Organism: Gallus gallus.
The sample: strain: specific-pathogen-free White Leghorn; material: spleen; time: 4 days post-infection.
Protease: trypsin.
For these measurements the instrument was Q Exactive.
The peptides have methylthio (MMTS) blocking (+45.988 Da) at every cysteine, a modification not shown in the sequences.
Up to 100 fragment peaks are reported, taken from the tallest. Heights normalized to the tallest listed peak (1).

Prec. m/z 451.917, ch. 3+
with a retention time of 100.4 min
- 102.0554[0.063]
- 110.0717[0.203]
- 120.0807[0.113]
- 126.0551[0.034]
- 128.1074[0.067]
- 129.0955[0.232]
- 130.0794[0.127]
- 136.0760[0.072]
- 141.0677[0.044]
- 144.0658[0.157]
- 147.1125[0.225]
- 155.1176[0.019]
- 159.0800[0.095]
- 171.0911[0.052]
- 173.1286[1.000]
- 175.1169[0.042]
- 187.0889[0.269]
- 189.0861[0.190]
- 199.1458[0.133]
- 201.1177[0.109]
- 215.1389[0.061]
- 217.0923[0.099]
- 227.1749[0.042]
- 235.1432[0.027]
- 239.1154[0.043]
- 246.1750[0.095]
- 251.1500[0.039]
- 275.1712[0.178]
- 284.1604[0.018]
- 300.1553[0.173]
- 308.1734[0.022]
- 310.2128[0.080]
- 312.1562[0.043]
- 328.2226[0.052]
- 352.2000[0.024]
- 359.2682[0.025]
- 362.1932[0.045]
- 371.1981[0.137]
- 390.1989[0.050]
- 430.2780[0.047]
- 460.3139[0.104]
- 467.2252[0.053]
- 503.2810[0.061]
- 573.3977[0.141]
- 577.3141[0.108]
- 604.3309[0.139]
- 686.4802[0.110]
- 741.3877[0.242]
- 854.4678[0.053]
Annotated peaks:
y1 147.1125
y2 275.1712
b7 741.3877
b7 2+ 371.1981
b8 854.4678
b11 2+ 604.3309
y9-H2O 2+ 503.2810
b6-NH3 2+ 312.1562
b7-H2O 2+ 362.1932
Shortlist:
#1 TTKDPPTLQPQK [0.80]